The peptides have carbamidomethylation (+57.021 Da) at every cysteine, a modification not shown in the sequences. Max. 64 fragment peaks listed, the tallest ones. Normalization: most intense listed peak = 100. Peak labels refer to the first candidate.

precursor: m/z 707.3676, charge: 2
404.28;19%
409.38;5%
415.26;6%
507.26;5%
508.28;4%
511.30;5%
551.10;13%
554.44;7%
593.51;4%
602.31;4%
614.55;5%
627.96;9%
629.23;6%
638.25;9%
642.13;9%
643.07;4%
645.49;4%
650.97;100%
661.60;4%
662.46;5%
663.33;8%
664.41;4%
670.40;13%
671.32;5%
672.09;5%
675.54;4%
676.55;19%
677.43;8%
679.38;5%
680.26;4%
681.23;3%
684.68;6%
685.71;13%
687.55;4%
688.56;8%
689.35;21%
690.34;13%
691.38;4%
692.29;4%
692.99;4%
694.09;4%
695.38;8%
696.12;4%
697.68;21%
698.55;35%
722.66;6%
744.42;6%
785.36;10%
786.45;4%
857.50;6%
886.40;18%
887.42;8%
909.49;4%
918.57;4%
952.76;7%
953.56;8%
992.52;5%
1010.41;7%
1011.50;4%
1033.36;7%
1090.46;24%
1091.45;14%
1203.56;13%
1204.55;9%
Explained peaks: y(3) (404.28), y(4) (551.10), y(5) (638.25), y(6) (785.36), y(7) (886.40), y(9) (1090.46), y(10) (1203.56), y(10)++ (602.31), y(11)++ (650.97), b(9)-H2O (992.52), precursor-H2O++ (698.55), y(6) iso1 (786.45), y(7) iso1 (887.42), y(9) iso1 (1091.45), y(10) iso1 (1204.55)
Leading candidate: IPLGFTFSFPCK
ID confidence: probable, 95%
PTMs: only the fixed ones
Formula: C69H100N14O16S
Theoretical neutral mass: 1412.7162 Da
Error: +3.1 ppm
Intensity explained: 46%
Bond coverage: 8 of 11
Neutral mass: 1412.721 Da

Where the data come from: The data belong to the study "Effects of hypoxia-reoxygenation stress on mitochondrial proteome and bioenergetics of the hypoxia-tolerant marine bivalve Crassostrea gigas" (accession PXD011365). In terms of species, the sample is from Magallana gigas. Recorded for this sample: material: gill mitochondria; extract: phosphoprotein-enriched mitochondrial proteins. Enzymatic digestion was performed using trypsin. Low-resolution MS/MS; allow 0.5 m/z on fragment masses.